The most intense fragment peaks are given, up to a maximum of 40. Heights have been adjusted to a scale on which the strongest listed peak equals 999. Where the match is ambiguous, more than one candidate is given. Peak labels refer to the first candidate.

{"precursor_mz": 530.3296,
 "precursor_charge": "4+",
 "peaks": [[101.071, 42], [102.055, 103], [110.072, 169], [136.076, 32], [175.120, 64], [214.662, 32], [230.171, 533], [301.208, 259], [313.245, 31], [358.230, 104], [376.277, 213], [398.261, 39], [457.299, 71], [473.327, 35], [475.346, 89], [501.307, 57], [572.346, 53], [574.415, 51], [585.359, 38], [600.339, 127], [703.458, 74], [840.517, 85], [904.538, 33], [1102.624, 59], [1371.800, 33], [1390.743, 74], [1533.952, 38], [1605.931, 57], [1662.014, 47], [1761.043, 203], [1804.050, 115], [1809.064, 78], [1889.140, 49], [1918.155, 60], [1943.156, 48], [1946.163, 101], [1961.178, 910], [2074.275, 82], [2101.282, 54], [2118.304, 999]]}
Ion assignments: 2118.30 is p; 230.17 is whole tag; 376.28 is y1; 358.23 is b1; 457.30 is b2; 1662.01 is y10; 101.07 is immonium Q; 585.36 is b3; 1533.95 is y9
Best match: [+229.1629]-QVQTSQK[+229.1629]NTLRK[+229.1629]
Probability correct: 90%
Modifications: a TMT 6/10/11-plex tag on the N-terminus, a TMT 6/10/11-plex tag on K7 and a TMT 6/10/11-plex tag on K12 | Formula: C83[13C]12H167N24[15N]3O26 | Calculated monoisotopic mass: 2117.2889 Da | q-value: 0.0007 | Source protein: Desmoplakin (DSP, P15924) | Taxon: Homo sapiens | Observed mass: 2117.289 Da

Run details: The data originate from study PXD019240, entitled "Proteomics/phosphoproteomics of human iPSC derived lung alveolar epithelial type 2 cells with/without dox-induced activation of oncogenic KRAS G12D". In terms of species, the sample is from Homo sapiens. Experimental condition: strain: iPSC line with NKX2-1 GFP and SFTPC tdTomato reporters; material: iPSC-derived alveolar epithelial type 2 cells; genotype: doxycycline-inducible KRAS G12D in AAVS1; extract: whole proteome; tmt mix: doxycycline vs vehicle. The sample was digested using trypsin. Tandem mass spectra were obtained on Q Exactive HF-X. The software merged each recognised isotope cluster into one peak at charge 1.